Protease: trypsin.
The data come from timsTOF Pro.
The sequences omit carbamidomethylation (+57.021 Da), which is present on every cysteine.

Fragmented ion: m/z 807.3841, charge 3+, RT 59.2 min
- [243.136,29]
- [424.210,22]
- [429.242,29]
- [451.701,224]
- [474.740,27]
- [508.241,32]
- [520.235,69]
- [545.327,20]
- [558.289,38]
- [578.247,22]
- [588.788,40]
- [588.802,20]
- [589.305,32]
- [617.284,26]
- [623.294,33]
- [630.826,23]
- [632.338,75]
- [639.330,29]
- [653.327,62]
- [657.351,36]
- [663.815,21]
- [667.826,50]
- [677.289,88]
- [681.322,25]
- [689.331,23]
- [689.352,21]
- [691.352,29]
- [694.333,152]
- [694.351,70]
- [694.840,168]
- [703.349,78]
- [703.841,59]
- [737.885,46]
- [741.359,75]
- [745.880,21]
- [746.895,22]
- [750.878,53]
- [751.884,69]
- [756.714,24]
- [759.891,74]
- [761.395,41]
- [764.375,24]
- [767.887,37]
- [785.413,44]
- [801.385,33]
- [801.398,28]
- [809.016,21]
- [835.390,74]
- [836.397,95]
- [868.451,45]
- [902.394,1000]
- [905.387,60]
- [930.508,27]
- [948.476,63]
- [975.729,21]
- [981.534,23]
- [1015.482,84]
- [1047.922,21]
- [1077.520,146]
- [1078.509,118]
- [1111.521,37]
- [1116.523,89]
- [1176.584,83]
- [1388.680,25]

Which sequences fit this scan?
KDEFPFALEVQTLPQTCDGPK
Reliability: confident
Other candidates: none

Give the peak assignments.
677.289 [y_6] | 902.394 [y_8] | 451.701 [y_8++] | 1015.482 [y_9] | 508.241 [y_9++] | 1116.523 [y_10] | 520.235 [b_4] | 617.284 [b_5] | 835.390 [b_7] | 948.476 [b_8] | 474.740 [b_8++] | 1077.520 [b_9] | 1176.584 [b_10] | 588.802 [b_10++] | 703.349 [b_12++] | 759.891 [b_13++] | 663.815 [y_12-NH3++] | 1388.680 [b_12-NH3] | 694.351 [b_12-H2O++] | 694.840 [b_12-NH3++] | 750.878 [b_13-H2O++] | 801.398 [precursor-H2O+++] | 558.289 [internal PFALE] | 657.351 [internal PFALEV]

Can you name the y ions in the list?
y6, y8, y9 and y10.

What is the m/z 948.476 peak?
At m/z 948.476 the ion is b_8, which denotes the first 8 residues (KDEFPFAL), charge 1+.

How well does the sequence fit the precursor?
Referenced to the computed m/z of 807.3983, the error is -17.5 ppm.

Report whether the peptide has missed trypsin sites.
Yes, 1: after K1.